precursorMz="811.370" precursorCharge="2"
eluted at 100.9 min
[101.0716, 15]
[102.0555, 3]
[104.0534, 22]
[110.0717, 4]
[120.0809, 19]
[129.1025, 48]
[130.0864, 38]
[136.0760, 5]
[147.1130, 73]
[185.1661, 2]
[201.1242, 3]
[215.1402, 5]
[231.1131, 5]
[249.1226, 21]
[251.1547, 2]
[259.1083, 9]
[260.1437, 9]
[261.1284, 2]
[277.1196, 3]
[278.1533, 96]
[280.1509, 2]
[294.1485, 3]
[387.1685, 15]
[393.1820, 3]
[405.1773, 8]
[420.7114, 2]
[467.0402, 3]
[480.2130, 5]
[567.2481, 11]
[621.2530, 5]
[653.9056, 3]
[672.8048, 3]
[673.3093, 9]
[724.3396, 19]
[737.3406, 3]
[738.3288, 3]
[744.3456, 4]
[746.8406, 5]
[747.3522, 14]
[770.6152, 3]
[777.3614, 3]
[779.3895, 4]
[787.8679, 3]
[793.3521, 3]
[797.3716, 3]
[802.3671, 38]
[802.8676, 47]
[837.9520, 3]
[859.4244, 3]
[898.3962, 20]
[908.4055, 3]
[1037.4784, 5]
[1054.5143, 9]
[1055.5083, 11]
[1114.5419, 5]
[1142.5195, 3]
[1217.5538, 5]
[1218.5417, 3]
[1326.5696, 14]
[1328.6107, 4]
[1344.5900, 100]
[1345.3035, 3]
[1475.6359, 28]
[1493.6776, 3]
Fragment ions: immonium Q (101.0716), a1 (102.0555), immonium M (104.0534), immonium F (120.0809), y1-H2O (129.1025), y1-NH3 (130.0864), immonium Y (136.0760), y1 (147.1130), a2 (249.1226), b2-H2O (259.1083), y2-H2O (260.1437), y2-NH3 (261.1284), b2 (277.1196), y2 (278.1533), b3-H2O (387.1685), y3 (393.1820), b3 (405.1773), y4 (480.2130), y5 (567.2481), internal PSFSSD (621.2530), b11^2 (672.8048), y11^2 (673.3093), b5 (724.3396), b12^2 (738.3288), y12^2 (746.8406), parent-H2O^2 (802.3671), parent-NH3^2 (802.8676), y8 (898.3962), b8-H2O (1037.4784), y9 (1054.5143), b8 (1055.5083), b9 (1142.5195), y10 (1217.5538), b11-H2O (1326.5696), y11-NH3 (1328.6107), b11 (1344.5900), b12 (1475.6359)
ID: EFQYRPSFSSDMK
Match probability: 99%
PTMs: none; Chemical formula: C72H104N18O23S; Matched intensity: 88%; Bonds covered: 10 of 12; Observed mass: 1620.725 Da

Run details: The sample analysed here came from Homo sapiens. Fragmented by HCD.